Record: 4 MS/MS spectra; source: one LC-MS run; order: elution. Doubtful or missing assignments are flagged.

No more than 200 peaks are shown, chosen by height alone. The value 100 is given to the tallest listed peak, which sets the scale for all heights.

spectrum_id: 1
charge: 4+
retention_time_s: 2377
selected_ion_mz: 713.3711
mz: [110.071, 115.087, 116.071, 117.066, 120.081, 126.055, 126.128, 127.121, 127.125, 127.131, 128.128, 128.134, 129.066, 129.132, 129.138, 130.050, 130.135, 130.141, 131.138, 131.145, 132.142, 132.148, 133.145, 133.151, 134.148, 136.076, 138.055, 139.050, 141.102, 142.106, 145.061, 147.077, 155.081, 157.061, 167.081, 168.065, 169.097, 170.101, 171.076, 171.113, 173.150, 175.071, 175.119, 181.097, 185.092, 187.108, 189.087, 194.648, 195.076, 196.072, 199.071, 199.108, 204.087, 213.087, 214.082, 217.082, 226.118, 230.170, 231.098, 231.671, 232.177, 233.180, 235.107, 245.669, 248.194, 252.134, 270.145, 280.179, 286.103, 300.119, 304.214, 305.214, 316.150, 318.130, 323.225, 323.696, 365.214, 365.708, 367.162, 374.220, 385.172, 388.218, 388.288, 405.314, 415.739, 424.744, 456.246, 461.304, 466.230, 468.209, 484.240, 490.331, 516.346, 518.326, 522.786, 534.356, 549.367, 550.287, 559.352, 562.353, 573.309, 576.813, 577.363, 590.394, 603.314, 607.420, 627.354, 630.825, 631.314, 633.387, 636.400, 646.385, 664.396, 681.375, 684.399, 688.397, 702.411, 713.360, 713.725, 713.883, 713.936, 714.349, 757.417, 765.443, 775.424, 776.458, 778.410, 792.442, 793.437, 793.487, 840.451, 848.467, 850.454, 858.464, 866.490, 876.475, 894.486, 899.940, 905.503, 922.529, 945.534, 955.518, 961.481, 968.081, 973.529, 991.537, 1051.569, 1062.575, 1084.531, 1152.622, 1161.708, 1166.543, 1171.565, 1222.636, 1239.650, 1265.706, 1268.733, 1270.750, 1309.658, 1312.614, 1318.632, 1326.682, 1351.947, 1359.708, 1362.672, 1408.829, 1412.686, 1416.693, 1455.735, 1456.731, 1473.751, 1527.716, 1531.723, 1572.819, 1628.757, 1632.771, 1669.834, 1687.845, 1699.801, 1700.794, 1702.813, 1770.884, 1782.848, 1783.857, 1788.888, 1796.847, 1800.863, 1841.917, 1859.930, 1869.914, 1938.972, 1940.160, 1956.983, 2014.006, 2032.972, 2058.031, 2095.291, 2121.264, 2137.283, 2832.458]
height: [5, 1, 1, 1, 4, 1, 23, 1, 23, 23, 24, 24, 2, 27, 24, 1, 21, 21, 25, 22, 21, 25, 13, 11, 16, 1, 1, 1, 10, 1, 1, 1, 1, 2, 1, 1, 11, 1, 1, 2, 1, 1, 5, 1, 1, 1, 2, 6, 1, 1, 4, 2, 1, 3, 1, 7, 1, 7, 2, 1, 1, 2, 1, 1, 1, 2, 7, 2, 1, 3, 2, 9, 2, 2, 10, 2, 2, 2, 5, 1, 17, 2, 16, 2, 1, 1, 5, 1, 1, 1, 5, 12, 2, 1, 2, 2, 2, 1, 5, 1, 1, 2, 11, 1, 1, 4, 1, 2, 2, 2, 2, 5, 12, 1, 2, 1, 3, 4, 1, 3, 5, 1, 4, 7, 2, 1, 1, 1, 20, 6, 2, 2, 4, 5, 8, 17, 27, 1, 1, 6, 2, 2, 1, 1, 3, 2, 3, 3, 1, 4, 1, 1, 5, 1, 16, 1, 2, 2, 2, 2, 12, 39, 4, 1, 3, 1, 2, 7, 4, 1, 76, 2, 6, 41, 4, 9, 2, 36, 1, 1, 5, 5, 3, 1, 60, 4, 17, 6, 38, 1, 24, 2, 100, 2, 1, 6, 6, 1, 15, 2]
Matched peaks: int(GS-CO) (117.066); F immonium (120.081); tag reporter (126.128); tag reporter (127.121); tag reporter (127.125); tag reporter (127.131); tag reporter (128.128); tag reporter (128.134); tag reporter (129.132); tag reporter (129.138); tag reporter (130.135); tag reporter (130.141); tag reporter (131.138); tag reporter (131.145); tag reporter (132.142); tag reporter (132.148); tag reporter (133.145); tag reporter (133.151); tag reporter (134.148); int(PA-CO) (141.102); int(PA-CO) iso1 (142.106); int(GS) (145.061); int(SS-CO) (147.077); int(SS-H2O) (157.061); int(PA) (169.097); int(PA) iso1 (170.101); int(ST-H2O) (171.076); int(TP-CO) (171.113); int(SS) (175.071); y1 (175.119); int(TP-H2O) (181.097); int(ST) (189.087); int(SE-H2O) (199.071); int(TP) (199.108); int(ET-H2O) (213.087); int(SE) (217.082); int(ET) (231.098); int(FS) (235.107); b2++ (245.669); int(TPA-H2O) (252.134); int(TPA) (270.145); b3-H2O++ (280.179); int(SET-H2O) (300.119); y2++ (304.214); whole tag (305.214); int(TDV) (316.150); int(SET) (318.130); b4-H2O++ (323.696); int(PATD) (385.172); b5-H2O++ (388.218); a1 (405.314); int(PATDV) (484.240); b2 (490.331); b8-H2O++ (522.786); int(EK[TMTpro]-CO) (534.356); a3 (549.367); b3-H2O (559.352); int(EK[TMTpro]) (562.353); b9-H2O++ (573.309); y7++ (576.813); b3 (577.363); y2-NH3 (590.394); y2 (607.420); b10-H2O++ (630.825); b10-NH3++ (631.314); a4 (636.400); b4-H2O (646.385); b4 (664.396); a5 (765.443); b5-H2O (775.424); y4-NH3 (776.458); b5 (793.437); y4 (793.487); a6 (866.490); b6-H2O (876.475); b6 (894.486); y5-NH3 (905.503); y5 (922.529); b7-H2O (973.529); b7 (991.537); y6 (1051.569); b8 (1062.575); y7 (1152.622); y8 (1239.650); y9-NH3 (1309.658); y9 (1326.682); b11-H2O (1359.708); y10-H2O (1455.735); y10-H2O iso1 (1456.731); y10 (1473.751); y11 (1572.819); y12-H2O (1669.834); y12 (1687.845); y13-H2O (1770.884); y13 (1788.888); y14-H2O (1841.917); y14 (1859.930); y15-H2O (1938.972); y15 (1956.983); y16 (2058.031)
Peptide candidates:
  [TMTpro]-KGSSETPATDVFSSTEEGEK[TMTpro]R (80%)
  K[TMTpro]GSSETPATDVFSSTEEGEK[TMTpro]R (20%)
Too few site-determining ions to place the modification firmly.
Measured neutral mass: 2849.455 Da

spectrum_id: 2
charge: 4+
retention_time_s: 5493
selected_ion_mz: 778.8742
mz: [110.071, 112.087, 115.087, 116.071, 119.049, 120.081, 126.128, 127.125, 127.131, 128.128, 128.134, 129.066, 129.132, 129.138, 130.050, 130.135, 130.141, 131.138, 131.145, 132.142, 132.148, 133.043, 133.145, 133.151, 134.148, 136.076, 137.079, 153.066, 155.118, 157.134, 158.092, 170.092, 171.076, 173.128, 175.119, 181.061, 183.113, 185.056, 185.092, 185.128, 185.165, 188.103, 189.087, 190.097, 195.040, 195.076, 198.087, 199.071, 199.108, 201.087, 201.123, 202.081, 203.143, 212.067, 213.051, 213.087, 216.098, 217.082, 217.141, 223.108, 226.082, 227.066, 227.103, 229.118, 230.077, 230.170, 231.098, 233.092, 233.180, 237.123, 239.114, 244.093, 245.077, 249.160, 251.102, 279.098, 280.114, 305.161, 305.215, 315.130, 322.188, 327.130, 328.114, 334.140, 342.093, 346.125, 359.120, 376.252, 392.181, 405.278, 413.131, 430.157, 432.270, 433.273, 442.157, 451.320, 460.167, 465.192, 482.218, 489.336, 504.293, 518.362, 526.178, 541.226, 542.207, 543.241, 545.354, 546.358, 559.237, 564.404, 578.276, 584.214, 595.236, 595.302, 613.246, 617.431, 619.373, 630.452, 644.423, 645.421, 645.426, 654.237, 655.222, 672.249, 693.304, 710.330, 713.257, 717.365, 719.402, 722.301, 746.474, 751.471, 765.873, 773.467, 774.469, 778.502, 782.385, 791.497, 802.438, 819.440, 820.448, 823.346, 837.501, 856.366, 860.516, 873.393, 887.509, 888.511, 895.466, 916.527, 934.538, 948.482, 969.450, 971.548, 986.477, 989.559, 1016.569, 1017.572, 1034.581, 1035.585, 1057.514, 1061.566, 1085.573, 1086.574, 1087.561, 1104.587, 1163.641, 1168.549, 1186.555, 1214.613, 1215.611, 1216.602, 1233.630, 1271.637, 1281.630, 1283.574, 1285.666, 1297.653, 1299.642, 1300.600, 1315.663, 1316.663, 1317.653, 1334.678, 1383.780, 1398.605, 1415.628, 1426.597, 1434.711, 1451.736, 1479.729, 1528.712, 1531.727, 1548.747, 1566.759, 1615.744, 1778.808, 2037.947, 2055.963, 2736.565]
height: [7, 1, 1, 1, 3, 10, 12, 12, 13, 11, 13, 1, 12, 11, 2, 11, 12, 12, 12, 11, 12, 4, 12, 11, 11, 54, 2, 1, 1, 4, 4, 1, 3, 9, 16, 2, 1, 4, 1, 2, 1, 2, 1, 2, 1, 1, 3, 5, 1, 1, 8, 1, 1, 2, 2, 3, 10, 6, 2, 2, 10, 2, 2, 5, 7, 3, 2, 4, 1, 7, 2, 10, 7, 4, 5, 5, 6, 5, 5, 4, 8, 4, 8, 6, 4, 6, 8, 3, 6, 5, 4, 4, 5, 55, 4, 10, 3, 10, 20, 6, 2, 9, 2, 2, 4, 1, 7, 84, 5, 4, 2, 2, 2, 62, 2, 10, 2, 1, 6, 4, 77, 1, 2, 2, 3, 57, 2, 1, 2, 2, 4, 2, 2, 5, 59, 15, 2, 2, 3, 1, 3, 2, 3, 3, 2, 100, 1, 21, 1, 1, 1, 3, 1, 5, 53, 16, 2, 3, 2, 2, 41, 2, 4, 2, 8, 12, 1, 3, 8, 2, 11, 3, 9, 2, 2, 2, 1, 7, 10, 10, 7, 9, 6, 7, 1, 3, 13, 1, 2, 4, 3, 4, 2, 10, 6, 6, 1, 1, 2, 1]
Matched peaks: R-NH3 immonium (112.087); F immonium (120.081); tag reporter (126.128); tag reporter (127.125); tag reporter (127.131); tag reporter (128.128); tag reporter (128.134); tag reporter (129.132); tag reporter (129.138); tag reporter (130.135); tag reporter (130.141); tag reporter (131.138); tag reporter (131.145); tag reporter (132.142); tag reporter (132.148); C(cam) immonium (133.043); tag reporter (133.145); tag reporter (133.151); tag reporter (134.148); Y immonium (136.076); Y immonium iso1 (137.079); int(AL-CO) (157.134); y1-NH3 (158.092); int(SI-CO) (173.128); y1 (175.119); int(SI-H2O) (183.113); int(AL) (185.128); int(NT-CO) (188.103); int(TD-CO) (189.087); int(NT-H2O) (198.087); int(TD-H2O) (199.071); int(EA) (201.087); int(SI) (201.123); int(DN-CO) (202.081); int(ET-H2O) (213.087); int(NT) (216.098); int(TD) (217.082); int(YS-CO) (223.108); int(EN-H2O) (226.082); int(DE-H2O) (227.066); int(VE) (229.118); int(DN) (230.077); int(ET) (231.098); int(YS-H2O) (233.092); int(EN) (244.093); int(DE) (245.077); int(YS) (251.102); int(YD) (279.098); y2-NH3 (305.161); whole tag (305.215); int(NEA) (315.130); y2 (322.188); int(TDE-H2O) (328.114); int(TDE) (346.125); int(DNE) (359.120); int(LYD) (392.181); a1 (405.278); int(DNEA) (430.157); b1 (433.273); int(ENTD) (460.167); y3-NH3 (465.192); y3 (482.218); a2 (518.362); b2 (546.358); y4-NH3 (578.276); y4 (595.302); a3 (617.431); b3 (645.426); y5-NH3 (693.304); y5 (710.330); a4 (746.474); b4 (774.469); y6-NH3 (856.366); a5 (860.516); y6 (873.393); b5 (888.511); y7-NH3 (969.450); b6-H2O (971.548); y7 (986.477); b6 (989.559); y8 (1057.514); b7-NH3 (1087.561); b7 (1104.587); y9-H2O (1168.549); y9 (1186.555); b8-H2O (1215.611); b8 (1233.630); y10-NH3 (1283.574); y10 (1300.600); b9-H2O (1316.663); b9 (1334.678); y11-NH3 (1398.605); y11 (1415.628); b10-H2O (1479.729); y12 (1528.712); b11-H2O (1566.759); y13 (1615.744); y14 (1778.808); b15-H2O (2037.947); b15 (2055.963)
Peptide candidates:
  [TMTpro]-QLVENTDETYSIDNEALYDIC[Carbamidomethyl]FR (99%)
PTMs: a TMTpro tag on the N-terminus and carbamidomethylation on C21
Chemical formula: C129[13C]7H207N31[15N]2O48S
Theoretical neutral mass: 3111.4668 Da
Precursor error: +0.3 ppm
Intensity explained: 81%
Measured neutral mass: 3111.468 Da
Termini: one end was not made by the enzyme

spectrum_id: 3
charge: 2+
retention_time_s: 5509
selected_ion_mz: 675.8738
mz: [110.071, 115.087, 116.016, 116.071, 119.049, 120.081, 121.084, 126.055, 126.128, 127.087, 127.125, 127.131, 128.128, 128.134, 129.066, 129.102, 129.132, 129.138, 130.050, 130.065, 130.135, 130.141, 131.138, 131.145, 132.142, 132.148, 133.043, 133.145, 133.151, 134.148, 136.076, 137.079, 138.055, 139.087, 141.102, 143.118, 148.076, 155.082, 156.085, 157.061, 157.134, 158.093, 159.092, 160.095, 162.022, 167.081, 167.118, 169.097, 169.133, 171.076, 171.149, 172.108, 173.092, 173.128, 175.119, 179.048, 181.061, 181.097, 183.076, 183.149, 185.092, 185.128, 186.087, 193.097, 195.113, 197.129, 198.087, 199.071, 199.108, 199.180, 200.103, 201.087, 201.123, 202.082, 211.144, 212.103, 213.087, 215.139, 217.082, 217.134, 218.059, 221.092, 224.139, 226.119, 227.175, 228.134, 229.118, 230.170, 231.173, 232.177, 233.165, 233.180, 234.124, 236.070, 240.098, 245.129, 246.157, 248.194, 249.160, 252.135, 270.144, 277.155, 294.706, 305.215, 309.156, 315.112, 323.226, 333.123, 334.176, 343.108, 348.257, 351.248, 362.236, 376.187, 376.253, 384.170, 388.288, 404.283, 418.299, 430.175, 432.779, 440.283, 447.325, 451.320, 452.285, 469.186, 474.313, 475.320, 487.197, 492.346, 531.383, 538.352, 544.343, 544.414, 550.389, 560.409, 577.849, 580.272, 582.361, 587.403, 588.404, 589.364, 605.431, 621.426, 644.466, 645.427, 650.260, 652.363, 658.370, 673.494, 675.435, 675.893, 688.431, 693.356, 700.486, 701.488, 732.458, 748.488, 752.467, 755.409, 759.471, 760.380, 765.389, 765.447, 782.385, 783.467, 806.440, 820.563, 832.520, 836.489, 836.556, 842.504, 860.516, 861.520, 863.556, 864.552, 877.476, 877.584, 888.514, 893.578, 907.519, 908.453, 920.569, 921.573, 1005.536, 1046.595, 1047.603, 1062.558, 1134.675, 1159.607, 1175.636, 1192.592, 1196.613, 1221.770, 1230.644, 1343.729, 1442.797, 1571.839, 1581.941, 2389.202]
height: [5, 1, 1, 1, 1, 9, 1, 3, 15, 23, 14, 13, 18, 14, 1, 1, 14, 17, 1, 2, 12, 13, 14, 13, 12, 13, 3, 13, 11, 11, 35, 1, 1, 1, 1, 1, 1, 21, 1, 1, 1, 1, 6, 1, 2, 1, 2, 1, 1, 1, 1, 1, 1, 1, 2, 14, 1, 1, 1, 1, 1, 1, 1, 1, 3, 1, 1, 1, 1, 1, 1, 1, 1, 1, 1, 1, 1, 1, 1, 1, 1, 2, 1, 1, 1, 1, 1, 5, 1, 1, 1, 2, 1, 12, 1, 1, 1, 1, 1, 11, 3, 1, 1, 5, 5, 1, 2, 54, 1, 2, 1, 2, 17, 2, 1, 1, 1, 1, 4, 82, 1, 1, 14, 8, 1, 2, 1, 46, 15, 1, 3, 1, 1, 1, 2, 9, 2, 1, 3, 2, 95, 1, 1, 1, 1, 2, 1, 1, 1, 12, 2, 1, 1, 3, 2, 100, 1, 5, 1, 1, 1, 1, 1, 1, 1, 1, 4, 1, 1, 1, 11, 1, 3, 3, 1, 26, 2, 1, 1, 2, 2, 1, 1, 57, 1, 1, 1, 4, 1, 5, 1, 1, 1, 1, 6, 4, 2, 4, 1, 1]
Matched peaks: tag reporter (126.128); int(GP-CO) (127.087); tag reporter (127.125); tag reporter (127.131); tag reporter (128.128); tag reporter (128.134); tag reporter (129.132); tag reporter (129.138); tag reporter (130.135); tag reporter (130.141); tag reporter (131.138); tag reporter (131.145); tag reporter (132.142); tag reporter (132.148); C(cam) immonium (133.043); tag reporter (133.145); tag reporter (133.151); tag reporter (134.148); Y immonium (136.076); Y immonium iso1 (137.079); int(GP) (155.082); int(GP) iso1 (156.085); int(PP-CO) (167.118); y1 (179.048); int(YG-CO) (193.097); int(PP) (195.113); int(IL-CO) (199.180); y2-H2O (218.059); int(YG) (221.092); int(IL) (227.175); y2 (236.070); int(LY-CO) (249.160); int(GPP) (252.135); int(LY) (277.155); whole tag (305.215); int(GPPG) (309.156); y3-H2O (315.112); y3 (333.123); int(LYG) (334.176); b1 (362.236); y4 (430.175); a2 (447.325); b2 (475.320); y5 (487.197); a3 (560.409); b3 (588.404); y6 (650.260); a4 (673.494); b4 (701.488); a5 (836.556); b5 (864.552); a6 (893.578); b6 (921.573)
Peptide candidates:
  [TMTpro]-GILLYGPPGC[Carbamidomethyl] (90%)
  [TMTpro]-GLLLYGPPGC[Carbamidomethyl] (10%)
I/L variants: identical fragment masses.
PTMs: a TMTpro tag on the N-terminus and carbamidomethylation on C10
Chemical formula: C56[13C]7H100N12[15N]2O16S
Theoretical neutral mass: 1349.7338 Da
Precursor error: -0.6 ppm
Intensity explained: 82%
Measured neutral mass: 1349.733 Da
Termini: one end was not made by the enzyme

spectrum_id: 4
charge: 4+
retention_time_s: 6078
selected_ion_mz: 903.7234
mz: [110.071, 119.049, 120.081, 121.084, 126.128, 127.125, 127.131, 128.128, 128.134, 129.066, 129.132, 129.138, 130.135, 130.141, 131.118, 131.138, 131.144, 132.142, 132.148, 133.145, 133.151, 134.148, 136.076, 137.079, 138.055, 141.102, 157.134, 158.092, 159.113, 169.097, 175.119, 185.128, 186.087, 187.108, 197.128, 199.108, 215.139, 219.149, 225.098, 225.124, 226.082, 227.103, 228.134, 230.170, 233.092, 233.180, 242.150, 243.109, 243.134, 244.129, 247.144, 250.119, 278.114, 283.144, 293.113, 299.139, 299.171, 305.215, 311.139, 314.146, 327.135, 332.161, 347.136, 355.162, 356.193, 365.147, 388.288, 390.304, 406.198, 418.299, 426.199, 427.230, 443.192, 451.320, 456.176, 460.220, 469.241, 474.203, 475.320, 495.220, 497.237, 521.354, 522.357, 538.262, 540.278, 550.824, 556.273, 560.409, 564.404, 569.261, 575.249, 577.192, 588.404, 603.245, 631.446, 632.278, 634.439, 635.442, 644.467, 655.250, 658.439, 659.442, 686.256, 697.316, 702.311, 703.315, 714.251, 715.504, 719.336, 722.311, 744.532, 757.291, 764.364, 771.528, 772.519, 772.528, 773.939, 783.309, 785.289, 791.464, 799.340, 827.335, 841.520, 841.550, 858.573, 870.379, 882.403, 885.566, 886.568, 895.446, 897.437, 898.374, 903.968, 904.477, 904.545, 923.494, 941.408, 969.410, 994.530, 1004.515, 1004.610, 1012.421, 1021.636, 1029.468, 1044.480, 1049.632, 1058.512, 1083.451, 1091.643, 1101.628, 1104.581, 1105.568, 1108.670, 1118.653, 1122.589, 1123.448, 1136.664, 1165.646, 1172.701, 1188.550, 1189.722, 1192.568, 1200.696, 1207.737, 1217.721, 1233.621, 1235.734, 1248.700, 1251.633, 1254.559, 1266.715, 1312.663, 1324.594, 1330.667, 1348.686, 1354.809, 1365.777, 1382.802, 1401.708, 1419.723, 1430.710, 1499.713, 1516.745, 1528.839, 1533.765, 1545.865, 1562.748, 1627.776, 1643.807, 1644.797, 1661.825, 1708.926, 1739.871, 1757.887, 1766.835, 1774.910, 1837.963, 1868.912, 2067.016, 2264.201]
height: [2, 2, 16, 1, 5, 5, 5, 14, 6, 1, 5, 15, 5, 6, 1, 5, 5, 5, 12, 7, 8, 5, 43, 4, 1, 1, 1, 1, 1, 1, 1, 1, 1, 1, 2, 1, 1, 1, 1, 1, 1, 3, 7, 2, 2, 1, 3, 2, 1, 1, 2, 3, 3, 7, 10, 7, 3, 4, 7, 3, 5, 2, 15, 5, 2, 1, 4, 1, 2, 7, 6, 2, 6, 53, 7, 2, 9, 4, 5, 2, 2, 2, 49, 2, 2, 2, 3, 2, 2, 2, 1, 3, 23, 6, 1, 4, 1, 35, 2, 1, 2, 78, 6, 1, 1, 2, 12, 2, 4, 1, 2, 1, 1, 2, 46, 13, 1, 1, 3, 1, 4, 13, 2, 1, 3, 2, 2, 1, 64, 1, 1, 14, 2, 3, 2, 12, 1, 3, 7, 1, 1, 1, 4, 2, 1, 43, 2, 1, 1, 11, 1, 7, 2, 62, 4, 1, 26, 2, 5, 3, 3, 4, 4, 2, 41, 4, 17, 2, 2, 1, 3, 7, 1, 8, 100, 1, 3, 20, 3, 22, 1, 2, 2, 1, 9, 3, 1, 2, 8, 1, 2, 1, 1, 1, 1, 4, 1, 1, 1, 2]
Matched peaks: H immonium (110.071); F immonium (120.081); F immonium iso1 (121.084); tag reporter (126.128); tag reporter (127.125); tag reporter (127.131); tag reporter (128.128); tag reporter (128.134); tag reporter (129.132); tag reporter (129.138); tag reporter (130.135); tag reporter (130.141); tag reporter (131.138); tag reporter (131.144); tag reporter (132.142); tag reporter (132.148); tag reporter (133.145); tag reporter (133.151); tag reporter (134.148); Y immonium (136.076); Y immonium iso1 (137.079); int(AP-CO) (141.102); int(LA-CO) (157.134); int(NA-CO) (158.092); int(SV-CO) (159.113); int(AP) (169.097); int(LA) (185.128); int(NA) (186.087); int(SV) (187.108); int(PE-CO) (199.108); int(EI-CO) (215.139); int(VF-CO) (219.149); int(EI-H2O) (225.124); int(PE) (227.103); int(LN) (228.134); int(IQ) (242.150); int(QN) (243.109); int(EI) (243.134); int(VF) (247.144); int(NY-CO) (250.119); int(NY) (278.114); int(FY-CO) (283.144); int(YE) (293.113); int(YY-CO) (299.139); int(ALN) (299.171); whole tag (305.215); int(FY) (311.139); int(QNA) (314.146); int(YY) (327.135); int(NYS-H2O) (347.136); int(PEQ) (355.162); int(IQN) (356.193); int(NYS) (365.147); a1 (390.304); int(YEI) (406.198); b1 (418.299); int(APEQ) (426.199); int(IQNA) (427.230); y1 (451.320); int(YYE) (456.176); int(FYY) (474.203); b2 (475.320); int(YSVF) (497.237); y2 (522.357); a3 (560.409); int(YYEI) (569.261); int(PEQAC[Trioxidation]) (577.192); b3 (588.404); int(FYYE) (603.245); a4 (631.446); y3 (635.442); b4 (659.442); int(PEQAC[Trioxidation]H) (714.251); a5 (744.532); b5 (772.528); a6 (858.573); b6 (886.568); y5 (923.494); y6 (994.530); a7 (1021.636); b7 (1049.632); y7-NH3 (1105.568); a8 (1108.670); b8-H2O (1118.653); y7 (1122.589); b8 (1136.664); a9 (1207.737); b9-H2O (1217.721); y8-H2O (1233.621); b9 (1235.734); y8 (1251.633); y9-H2O (1330.667); y9 (1348.686); a10 (1354.809); b10-NH3 (1365.777); b10 (1382.802); y10-H2O (1401.708); y10 (1419.723); y11-NH3 (1516.745); b11-NH3 (1528.839); y11 (1533.765); b11 (1545.865); y12-H2O (1643.807); y12-H2O iso1 (1644.797); y12 (1661.825); b12 (1708.926); y13-NH3 (1757.887); y13 (1774.910); b13 (1837.963); y15 (2067.016); b17 (2264.201)
Peptide candidates:
  [TMTpro]-LGLALNYSVFYYEIQNAPEQAC[Trioxidation]HLAK[TMTpro] (90%)
PTMs: a TMTpro tag on the N-terminus, trioxidation on C22 and a TMTpro tag on K26
Chemical formula: C152[13C]14H253N35[15N]4O48S
Theoretical neutral mass: 3610.8627 Da
Precursor error: +0.5 ppm
Intensity explained: 81%
Measured neutral mass: 3610.864 Da

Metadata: Species of origin: Rattus norvegicus. Conditions of this sample: material: hippocampus; time: young adult (8 weeks old at start); tmt mix: ethanol gavage and water gavage rats; fraction: 13. Enzyme: trypsin. The instrument in this experiment was Q Exactive HF.